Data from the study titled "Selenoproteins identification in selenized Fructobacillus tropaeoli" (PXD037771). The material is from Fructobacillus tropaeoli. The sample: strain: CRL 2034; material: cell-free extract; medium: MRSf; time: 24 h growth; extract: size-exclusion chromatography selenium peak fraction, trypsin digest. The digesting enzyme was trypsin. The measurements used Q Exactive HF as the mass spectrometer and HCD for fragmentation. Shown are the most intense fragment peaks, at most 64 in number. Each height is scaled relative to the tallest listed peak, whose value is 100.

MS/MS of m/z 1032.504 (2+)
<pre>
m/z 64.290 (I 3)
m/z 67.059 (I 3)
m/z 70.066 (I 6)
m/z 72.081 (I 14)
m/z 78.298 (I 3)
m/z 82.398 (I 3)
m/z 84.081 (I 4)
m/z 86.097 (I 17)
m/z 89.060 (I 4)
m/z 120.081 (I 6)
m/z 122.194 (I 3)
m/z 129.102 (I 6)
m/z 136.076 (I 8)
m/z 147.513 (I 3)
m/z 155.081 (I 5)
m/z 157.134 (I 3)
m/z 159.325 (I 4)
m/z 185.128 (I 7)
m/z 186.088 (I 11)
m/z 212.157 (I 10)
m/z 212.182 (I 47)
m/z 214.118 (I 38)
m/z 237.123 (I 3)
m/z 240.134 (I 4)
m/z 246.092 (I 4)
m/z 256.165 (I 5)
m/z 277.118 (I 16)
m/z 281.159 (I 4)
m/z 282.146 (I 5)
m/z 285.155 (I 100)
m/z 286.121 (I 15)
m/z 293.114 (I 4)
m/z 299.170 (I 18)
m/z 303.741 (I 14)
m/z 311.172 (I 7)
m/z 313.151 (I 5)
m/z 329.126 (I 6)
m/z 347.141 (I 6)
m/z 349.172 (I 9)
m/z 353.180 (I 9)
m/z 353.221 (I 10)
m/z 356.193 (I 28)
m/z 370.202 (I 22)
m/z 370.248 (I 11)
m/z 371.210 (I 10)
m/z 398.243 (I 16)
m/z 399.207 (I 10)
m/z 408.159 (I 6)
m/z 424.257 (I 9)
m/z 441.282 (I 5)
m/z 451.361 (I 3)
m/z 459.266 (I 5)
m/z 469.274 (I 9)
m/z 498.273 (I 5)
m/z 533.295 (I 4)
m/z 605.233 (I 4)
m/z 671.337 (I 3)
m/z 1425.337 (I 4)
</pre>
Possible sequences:
1. VNAIAPGM[Oxidation]IVSDMTDALSDK, 55%
2. VNAIAPGMIVSDM[Oxidation]TDALSDK, 35%
From protein: 3-oxoacyl-ACP reductase (FTRO_0041190, A0A3F3H9A4); Residues: 177-196; Organism: Fructobacillus tropaeoli
Annotated peaks, assuming the first:
70.066	immonium P
72.081	immonium V
84.081	immonium K-NH3
86.097	immonium L/I
129.102	y1-H2O
214.118	b2
256.165	internal-AIA
285.155	b3
299.170	internal-NAI
349.172	y3
353.221	internal-AIAP
398.243	b4
441.282	a5
469.274	b5
533.295	y5